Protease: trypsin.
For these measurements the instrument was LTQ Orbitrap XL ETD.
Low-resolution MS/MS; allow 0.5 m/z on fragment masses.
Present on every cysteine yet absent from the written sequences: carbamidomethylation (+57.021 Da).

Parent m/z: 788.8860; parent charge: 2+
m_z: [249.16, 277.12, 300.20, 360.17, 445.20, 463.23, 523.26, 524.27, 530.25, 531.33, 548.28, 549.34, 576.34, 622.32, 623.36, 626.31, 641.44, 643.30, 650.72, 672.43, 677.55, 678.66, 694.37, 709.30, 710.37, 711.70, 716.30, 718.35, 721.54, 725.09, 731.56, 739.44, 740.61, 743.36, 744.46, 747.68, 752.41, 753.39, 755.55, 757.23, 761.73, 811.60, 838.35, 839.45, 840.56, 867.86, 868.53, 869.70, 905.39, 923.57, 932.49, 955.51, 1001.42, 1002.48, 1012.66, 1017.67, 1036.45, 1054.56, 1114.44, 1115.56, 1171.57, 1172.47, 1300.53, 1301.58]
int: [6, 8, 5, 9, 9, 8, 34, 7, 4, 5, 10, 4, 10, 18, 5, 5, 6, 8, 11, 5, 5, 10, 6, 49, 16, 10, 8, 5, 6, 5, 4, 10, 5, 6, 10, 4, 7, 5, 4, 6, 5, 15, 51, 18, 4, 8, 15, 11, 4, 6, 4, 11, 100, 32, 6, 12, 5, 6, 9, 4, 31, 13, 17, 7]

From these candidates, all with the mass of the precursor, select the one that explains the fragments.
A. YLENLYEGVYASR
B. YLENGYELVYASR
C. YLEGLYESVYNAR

(C)
Matched fragment ions of the b and y series: 4 for A, 6 for B and 17 for C.

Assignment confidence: 99%
Peak assignments: 249.16 -> a(2), 277.12 -> b(2), 360.17 -> y(3), 445.20 -> b(4)-H2O, 463.23 -> b(4), 523.26 -> y(4), 524.27 -> y(4) isotope, 548.28 -> a(5), 576.34 -> b(5), 622.32 -> y(5), 623.36 -> y(5) isotope, 650.72 -> y(11)++, 709.30 -> y(6), 710.37 -> y(6) isotope, 739.44 -> b(6), 740.61 -> b(6) isotope, 838.35 -> y(7), 839.45 -> y(7) isotope, 868.53 -> b(7), 869.70 -> b(7) isotope, 955.51 -> b(8), 1001.42 -> y(8), 1002.48 -> y(8) isotope, 1036.45 -> b(9)-H2O, 1054.56 -> b(9), 1114.44 -> y(9), 1115.56 -> y(9) isotope, 1171.57 -> y(10), 1172.47 -> y(10) isotope, 1300.53 -> y(11), 1301.58 -> y(11) isotope